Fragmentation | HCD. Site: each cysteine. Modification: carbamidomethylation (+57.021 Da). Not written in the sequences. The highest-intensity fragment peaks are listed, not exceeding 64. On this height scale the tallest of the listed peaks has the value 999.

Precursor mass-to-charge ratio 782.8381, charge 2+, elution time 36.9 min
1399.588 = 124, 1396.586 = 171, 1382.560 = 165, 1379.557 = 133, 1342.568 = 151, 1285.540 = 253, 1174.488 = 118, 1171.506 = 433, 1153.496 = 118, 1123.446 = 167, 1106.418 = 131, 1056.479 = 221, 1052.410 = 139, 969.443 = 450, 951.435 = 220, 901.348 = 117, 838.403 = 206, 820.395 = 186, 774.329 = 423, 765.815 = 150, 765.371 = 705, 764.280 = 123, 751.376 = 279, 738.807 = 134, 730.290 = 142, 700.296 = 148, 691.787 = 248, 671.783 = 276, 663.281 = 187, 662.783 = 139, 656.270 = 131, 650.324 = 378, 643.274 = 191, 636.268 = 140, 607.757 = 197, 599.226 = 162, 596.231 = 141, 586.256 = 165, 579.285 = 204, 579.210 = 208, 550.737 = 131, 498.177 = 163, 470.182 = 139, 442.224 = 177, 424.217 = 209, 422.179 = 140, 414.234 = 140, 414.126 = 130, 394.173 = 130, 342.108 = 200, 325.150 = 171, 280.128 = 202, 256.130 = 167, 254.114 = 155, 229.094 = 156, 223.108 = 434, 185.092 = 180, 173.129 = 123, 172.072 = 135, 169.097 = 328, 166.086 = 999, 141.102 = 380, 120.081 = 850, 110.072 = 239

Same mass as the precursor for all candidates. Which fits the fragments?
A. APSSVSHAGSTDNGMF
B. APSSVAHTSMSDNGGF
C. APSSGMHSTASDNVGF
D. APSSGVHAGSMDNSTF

B, APSSVAHTSMSDNGGF. Number of matched b and y ions: 8 for A, 24 for B, 9 for C and 6 for D.

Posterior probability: 0.99
Identified fragments: 110.072 (imm H), 120.081 (imm F), 141.102 (a2), 166.086 (y1), 169.097 (b2), 172.072 (internal NG), 185.092 (internal PS), 223.108 (y2), 229.094 (internal NGG), 256.130 (b3), 280.128 (y3), 325.150 (b4-H2O), 394.173 (y4), 414.234 (a5), 424.217 (b5-H2O), 442.224 (b5), 579.210 (y6-NH3), 579.285 (internal PSSVAH), 586.256 (b12++), 596.231 (y6), 643.274 (b13++), 650.324 (b7), 662.783 (b14-H2O++), 663.281 (b14-NH3++), 671.783 (b14++), 691.787 (b15-NH3++), 700.296 (b15++), 738.807 (y15-NH3++), 751.376 (b8), 774.329 (precursor-NH3++), 820.395 (b9-H2O), 838.403 (b9), 951.435 (b10-H2O), 969.443 (b10), 1052.410 (y10), 1056.479 (b11), 1106.418 (y11-NH3), 1123.446 (y11), 1153.496 (b12-H2O), 1171.506 (b12), 1285.540 (b13), 1342.568 (b14), 1379.557 (y14-NH3), 1382.560 (b15-NH3), 1396.586 (y14), 1399.588 (b15)